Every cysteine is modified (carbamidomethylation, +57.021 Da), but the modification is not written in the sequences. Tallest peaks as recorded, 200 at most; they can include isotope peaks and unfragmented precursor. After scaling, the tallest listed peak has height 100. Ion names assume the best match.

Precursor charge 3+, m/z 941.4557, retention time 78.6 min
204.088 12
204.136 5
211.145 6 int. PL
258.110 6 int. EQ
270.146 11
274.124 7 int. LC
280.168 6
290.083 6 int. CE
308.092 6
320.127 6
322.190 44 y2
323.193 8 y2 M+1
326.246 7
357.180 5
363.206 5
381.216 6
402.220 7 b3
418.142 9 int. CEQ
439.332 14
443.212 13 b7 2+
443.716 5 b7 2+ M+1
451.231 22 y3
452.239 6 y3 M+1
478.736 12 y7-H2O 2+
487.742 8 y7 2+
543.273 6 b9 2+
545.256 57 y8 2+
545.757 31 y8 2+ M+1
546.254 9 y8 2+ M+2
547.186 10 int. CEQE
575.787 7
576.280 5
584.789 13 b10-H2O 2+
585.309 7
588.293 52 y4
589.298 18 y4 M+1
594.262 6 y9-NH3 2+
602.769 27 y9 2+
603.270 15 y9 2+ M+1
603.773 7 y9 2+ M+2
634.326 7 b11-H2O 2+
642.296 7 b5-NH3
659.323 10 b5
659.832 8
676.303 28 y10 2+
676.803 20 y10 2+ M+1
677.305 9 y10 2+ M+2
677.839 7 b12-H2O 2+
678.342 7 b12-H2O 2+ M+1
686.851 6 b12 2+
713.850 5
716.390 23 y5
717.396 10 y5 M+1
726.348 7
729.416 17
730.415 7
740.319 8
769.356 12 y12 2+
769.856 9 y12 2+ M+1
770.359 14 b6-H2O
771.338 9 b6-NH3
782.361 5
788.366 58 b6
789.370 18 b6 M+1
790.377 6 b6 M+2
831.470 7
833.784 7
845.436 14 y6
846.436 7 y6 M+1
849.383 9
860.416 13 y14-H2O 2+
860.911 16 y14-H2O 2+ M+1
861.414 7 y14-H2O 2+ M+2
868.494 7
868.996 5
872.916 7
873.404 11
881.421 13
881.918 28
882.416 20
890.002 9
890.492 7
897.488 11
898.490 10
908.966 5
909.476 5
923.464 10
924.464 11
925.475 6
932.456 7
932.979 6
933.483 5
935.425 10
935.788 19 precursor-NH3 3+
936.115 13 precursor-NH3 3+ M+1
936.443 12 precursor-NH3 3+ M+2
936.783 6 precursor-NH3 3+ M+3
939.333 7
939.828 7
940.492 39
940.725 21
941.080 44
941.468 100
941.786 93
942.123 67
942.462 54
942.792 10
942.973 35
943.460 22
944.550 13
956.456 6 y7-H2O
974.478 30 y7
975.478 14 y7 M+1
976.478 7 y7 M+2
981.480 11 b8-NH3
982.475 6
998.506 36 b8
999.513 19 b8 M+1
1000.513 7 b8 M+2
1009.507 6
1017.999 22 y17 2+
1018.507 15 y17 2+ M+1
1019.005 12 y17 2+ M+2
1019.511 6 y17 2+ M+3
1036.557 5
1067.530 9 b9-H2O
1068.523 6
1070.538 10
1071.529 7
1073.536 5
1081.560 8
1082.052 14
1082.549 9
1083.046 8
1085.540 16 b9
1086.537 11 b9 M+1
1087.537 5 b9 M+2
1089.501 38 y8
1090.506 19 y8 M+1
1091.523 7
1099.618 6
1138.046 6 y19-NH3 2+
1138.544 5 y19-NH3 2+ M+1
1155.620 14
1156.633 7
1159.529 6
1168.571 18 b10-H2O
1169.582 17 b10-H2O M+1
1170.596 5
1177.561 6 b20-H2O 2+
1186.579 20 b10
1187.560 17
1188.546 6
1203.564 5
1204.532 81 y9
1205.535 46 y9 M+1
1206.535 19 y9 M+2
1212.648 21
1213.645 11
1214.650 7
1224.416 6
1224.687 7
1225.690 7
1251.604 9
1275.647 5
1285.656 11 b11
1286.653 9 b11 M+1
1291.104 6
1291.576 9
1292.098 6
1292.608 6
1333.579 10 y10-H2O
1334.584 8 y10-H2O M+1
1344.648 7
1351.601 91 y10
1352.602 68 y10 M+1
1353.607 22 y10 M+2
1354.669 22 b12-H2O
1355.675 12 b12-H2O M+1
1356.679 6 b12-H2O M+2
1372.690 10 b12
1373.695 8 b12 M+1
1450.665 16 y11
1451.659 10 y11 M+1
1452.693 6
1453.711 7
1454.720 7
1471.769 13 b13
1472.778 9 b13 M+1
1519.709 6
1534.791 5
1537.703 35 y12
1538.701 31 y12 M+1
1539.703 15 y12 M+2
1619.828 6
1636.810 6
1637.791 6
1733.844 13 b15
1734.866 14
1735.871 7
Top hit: KLCEQEPLSTVSVFN[+0.9840]DEEKHEFR (99%)
Mods: deamidation on N15
Formula: C122H188N32O43S
Error: +7.9 ppm
Matched intensity: 58%
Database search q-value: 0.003
Stretches of unproven order: K1-C3, E4-Q5, F22-R23

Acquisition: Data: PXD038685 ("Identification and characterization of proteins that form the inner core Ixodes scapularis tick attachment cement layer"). The study's record names Ixodes scapularis and Oryctolagus cuniculus. The proteins underwent trypsin digestion. Instrument: Q Exactive HF.